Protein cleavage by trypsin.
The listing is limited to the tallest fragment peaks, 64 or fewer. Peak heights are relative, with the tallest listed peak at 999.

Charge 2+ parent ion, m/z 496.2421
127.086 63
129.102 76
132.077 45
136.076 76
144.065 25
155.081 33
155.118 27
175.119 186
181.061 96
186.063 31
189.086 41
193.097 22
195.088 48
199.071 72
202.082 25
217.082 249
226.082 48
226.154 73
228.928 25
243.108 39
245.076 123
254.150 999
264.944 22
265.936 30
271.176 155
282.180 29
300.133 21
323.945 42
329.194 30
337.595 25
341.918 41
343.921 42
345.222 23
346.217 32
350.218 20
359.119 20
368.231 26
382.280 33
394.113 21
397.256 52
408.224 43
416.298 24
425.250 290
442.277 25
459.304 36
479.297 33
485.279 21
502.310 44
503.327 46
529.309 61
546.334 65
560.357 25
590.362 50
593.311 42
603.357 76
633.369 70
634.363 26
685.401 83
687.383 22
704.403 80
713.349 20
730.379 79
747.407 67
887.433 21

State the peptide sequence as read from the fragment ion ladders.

The precursor m/z of 496.2421 at charge 2+ translates to a neutral mass of 990.470 Da.

y ions read from the C-terminal end; the starting point is water plus a proton (19.018):
y1 175.119: +156.101 = R
y2 346.217: +171.098 = K(+43.01)
y3 459.304: +113.087 = L/I
y4 546.334: +87.030 = S
y5 633.369: +87.035 = S
y6 747.407: +114.038 = N
The last y ion falls 244.07 short of MH+, which corresponds to possibly D + E, or M(+15.99) + P (order not shown)

With a proton (1.007) as the starting point, the b ladder from the N-terminus reads:
b2 245.076: +244.069 = possibly D + E, or M(+15.99) + P (order not shown)
b3 359.119: +114.043 = N

These singly charged ions give only part of the sequence: {244.069}NSSLK[Carbamyl]R. Mass does not tell L from I, so L stands for either.

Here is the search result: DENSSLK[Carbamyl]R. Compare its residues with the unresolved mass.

DE accounts for the 244.069 gap (calc. 244.070).
The whole peptide comes to 990.473 Da, against 990.470 measured.

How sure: strong, 90%
Peak labels:
y1 175.12
a2 217.08
b2 245.08
y2-NH3 329.19
y2 346.22
b3 359.12
y3-NH3 442.28
y3 459.30
y4-NH3 529.31
y4 546.33
y5 633.37
y6-NH3 730.38
y6 747.41